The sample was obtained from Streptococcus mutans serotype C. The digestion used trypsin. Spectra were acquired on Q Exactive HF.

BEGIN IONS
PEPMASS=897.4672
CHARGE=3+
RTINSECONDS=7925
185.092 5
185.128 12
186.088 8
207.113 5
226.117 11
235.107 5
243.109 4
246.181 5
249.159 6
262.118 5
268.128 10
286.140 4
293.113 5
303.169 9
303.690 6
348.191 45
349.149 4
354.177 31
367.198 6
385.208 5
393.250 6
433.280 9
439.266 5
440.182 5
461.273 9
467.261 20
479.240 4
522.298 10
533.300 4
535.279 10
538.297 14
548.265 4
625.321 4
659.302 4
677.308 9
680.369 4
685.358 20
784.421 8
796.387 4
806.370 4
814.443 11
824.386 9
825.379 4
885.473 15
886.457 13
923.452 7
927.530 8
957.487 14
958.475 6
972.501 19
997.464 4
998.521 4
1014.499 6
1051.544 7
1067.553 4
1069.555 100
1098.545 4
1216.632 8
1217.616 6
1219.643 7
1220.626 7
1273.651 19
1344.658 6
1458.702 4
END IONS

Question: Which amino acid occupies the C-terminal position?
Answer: It is lysine (K).

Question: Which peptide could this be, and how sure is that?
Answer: LAYLPQQIASFNAGFPSTVYEFVK
Assignment confidence: 99%
Competing matches: none

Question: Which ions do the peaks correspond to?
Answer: y2+ at 246.181; y3+ at 393.250; y4+ at 522.298; y5+ at 685.358; y6+ at 784.421; y7+ at 885.473; y8+ at 972.501; y9+ at 1069.555; y9++ at 535.279; y10+ at 1216.632; y11+ at 1273.651; y12+ at 1344.658; y13+ at 1458.702; b2+ at 185.128; b3+ at 348.191; b4+ at 461.273; b7+ at 814.443; b8+ at 927.530; y9-H2O+ at 1051.544; a4+ at 433.280; internal PS at 185.092; internal NA at 186.088; internal AY-CO at 207.113; internal PQ at 226.117; internal AY at 235.107; internal NAG at 243.109; internal FN at 262.118; internal PST-H2O at 268.128; internal PST at 286.140; internal YE at 293.113; internal SFN at 349.149; internal PQQ at 354.177; internal PSTV at 385.208; internal YEF at 440.182; internal LPQQ at 467.261; internal PQQIA at 538.297; internal PSTVYE at 677.308